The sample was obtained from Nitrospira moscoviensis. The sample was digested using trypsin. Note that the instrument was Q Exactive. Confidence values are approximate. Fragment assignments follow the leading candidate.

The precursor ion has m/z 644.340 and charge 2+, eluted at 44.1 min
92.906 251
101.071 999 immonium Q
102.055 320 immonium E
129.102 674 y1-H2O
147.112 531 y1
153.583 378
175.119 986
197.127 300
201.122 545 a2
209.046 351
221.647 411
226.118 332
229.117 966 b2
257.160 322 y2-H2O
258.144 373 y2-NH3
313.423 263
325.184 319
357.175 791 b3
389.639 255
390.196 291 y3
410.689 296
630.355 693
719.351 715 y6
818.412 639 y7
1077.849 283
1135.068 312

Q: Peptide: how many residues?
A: Length: 11 residues.

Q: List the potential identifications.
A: VEQLVTDLDQK 99%